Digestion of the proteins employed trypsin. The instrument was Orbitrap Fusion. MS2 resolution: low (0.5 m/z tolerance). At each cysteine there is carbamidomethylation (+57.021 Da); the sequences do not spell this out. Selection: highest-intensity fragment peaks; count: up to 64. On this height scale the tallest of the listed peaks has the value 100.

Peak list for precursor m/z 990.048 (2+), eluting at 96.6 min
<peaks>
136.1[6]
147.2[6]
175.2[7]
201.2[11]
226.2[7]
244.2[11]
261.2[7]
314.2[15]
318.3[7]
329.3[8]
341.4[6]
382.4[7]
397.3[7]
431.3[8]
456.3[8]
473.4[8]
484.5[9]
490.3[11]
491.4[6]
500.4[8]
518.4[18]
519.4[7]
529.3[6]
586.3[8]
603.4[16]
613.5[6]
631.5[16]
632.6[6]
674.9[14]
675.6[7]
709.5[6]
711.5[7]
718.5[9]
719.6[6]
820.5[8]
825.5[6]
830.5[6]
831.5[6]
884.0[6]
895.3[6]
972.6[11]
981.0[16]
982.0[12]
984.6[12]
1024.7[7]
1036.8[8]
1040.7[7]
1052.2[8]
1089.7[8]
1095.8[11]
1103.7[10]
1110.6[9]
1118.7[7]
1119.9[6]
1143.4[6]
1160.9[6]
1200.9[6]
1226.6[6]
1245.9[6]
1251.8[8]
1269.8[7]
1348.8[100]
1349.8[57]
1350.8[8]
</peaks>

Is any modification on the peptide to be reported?
Negative.

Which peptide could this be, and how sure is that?
AELFGIPGVTYSLTQGVVK
Estimated confidence: almost certain, 99%

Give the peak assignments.
Imm-Y at 136.1; y1 at 147.2; b2 at 201.2; b3 at 314.2; a5 at 490.3; b5-H2O at 500.4; b5 at 518.4; b5 isotope at 519.4; a6 at 603.4; y6 or b6 at 631.5; y13^2+ at 674.9; b7-NH3 at 711.5; prec-H2O^2+ at 981.0; y10 at 1095.8; y12 at 1251.8; y13 at 1348.8; y13 isotope at 1349.8

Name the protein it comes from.
NEDD8-activating enzyme E1 catalytic subunit (ECR1, O65041), residues 264 to 282; number of other genes with the same peptide: 3.

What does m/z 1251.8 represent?
The ion at m/z 1251.8 is y12, corresponding to the last 12 residues (GVTYSLTQGVVK), charge 1+.

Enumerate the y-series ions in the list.
y1, y10, y12 and y13.